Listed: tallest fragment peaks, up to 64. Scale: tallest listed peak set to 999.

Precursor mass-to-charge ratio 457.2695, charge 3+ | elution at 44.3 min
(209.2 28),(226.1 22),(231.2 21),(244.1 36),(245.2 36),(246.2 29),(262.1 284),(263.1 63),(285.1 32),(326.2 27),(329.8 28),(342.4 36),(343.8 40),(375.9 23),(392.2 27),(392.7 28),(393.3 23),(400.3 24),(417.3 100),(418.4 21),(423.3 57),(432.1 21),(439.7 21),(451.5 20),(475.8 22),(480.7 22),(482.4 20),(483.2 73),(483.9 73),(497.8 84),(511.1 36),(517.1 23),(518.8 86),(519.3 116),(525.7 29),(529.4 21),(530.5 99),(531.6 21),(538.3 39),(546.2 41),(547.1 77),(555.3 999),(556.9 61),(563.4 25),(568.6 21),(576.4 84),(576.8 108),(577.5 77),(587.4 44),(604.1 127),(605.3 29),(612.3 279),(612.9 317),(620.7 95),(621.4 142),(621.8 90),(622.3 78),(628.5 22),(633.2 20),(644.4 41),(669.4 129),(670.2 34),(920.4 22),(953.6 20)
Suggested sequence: RFILRPPLDDK
Certainty: 0.99
Modified residues: none | Precursor error: -0.8 ppm | Cleavages seen: 7 of 10 | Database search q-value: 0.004 | Neutral mass: 1368.787 Da
Peak annotations:
555.3	b9++
262.1	y2+
612.3	b10++
417.3	b3+
530.5	b4+
497.8	b8++
587.4	y5+
343.8	b5++
531.6	b4+ M+1
418.4	b3+ M+1
953.6	y8+

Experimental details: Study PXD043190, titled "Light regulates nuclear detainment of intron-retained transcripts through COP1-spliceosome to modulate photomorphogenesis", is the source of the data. The sample was taken from Arabidopsis thaliana. Experimental condition: genotype: DCS6 overexpression (YFP tag); treatment: immunoprecipitation bait DCS6 (YFP tag). Protein digestion was performed with trypsin. The measurements used Orbitrap Fusion as the mass spectrometer and HCD for fragmentation. Fragments were measured at unit resolution, so match them within 0.5 m/z.